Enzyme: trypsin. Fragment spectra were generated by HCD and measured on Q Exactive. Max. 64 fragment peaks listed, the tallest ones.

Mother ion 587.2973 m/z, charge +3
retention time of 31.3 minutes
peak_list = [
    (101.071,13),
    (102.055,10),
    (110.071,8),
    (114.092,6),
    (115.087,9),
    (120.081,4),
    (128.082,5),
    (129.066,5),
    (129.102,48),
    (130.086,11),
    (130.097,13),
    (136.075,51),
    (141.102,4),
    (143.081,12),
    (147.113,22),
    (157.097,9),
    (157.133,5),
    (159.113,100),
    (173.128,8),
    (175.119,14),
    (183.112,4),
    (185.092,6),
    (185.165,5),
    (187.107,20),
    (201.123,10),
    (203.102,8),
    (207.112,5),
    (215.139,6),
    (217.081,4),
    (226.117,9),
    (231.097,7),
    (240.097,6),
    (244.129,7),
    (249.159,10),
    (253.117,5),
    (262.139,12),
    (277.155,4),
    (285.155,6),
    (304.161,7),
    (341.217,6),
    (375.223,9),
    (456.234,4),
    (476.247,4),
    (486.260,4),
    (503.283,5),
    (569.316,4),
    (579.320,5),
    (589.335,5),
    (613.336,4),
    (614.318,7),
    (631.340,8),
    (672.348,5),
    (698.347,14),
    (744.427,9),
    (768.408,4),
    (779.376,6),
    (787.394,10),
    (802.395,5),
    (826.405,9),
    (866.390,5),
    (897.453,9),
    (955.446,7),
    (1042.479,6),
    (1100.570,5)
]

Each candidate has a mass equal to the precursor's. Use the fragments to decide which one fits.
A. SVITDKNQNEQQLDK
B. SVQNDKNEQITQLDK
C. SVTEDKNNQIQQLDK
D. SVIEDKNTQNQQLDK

SVTEDKNNQIQQLDK, option C. The b and y ion matches total 7 for A, 6 for B, 10 for C and 8 for D.

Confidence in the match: secure, 99%
Ions assigned:
- 159.11: a2
- 129.10: y1-H2O
- 147.11: y1
- 187.11: b2
- 101.07: imm Q
- 262.14: y2
- 130.09: y1-NH3
- 787.39: y13++
- 102.06: imm E
- 744.43: y6
- 375.22: y3
- 631.34: y5
- 614.32: y5-NH3
- 244.13: y2-H2O
- 503.28: y4
- 1100.57: y9
- 672.35: y11++
- 486.26: y4-NH3
- 613.34: y5-H2O